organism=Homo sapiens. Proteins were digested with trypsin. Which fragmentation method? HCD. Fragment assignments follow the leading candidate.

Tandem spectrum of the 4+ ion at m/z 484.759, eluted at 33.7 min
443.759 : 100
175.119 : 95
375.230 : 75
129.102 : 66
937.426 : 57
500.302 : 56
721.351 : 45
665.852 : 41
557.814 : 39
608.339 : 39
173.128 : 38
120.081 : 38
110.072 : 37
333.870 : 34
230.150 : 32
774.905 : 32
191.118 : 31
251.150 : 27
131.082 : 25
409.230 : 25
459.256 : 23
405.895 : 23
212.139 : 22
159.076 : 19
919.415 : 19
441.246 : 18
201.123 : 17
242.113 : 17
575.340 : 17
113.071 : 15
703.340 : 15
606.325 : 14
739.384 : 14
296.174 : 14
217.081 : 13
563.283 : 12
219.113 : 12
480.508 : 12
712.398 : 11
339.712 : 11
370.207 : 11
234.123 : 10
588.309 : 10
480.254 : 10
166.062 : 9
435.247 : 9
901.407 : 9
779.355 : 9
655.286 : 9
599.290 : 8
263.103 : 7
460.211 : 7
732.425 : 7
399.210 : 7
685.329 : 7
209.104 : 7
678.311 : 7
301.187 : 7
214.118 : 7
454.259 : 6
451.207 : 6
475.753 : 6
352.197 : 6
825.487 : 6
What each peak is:
175.119  y1 +R
409.230  y3 +PH
339.712  y5^2 +LR
375.230  y6^2 +A
443.759  y7^2 +H
296.174  y7^3
500.302  y8^2 +I
333.870  y8^3
557.814  y9^2 +D
608.339  y10^2 +T
405.895  y10^3
665.852  y11^2 +D
739.384  y12^2 +F
774.905  y13^2 +A
159.076  b2 +GT
459.256  b5 +TKA
606.325  b6 +F
721.351  b7 +D
937.426  b9 +TD
732.425  y6-NH3
435.247  y7-NH3^2
242.113  b3-H2O
370.207  b4-H2O
441.246  b5-H2O
588.309  b6-H2O
703.340  b7-H2O
919.415  b9-H2O
460.211  b9-H2O^2
131.082  a2
480.254  precursor-H2O^4
191.118  int AF-CO
209.104  int HA
212.139  int TK-H2O
217.081  int DT
219.113  int AF
230.150  int TK
251.150  int IH
263.103  int FD
301.187  int TKA
110.072  immonium H
120.081  immonium F
480.508  precursor-H2O^4 M+1
Peptide: GTTKAFDTDIHALRPHR - almost certain
Mods: none; Calculated mass: 1935.0075 Da; Bond coverage: 12 of 16; Source protein: Histidine ammonia-lyase (HAL, P42357); Residues: 343-359; Protein's organism: Homo sapiens; Measured neutral mass: 1935.007 Da; Order not fixed by the main ion series: G1-T2, T3-K4, L13-R14, P15-H16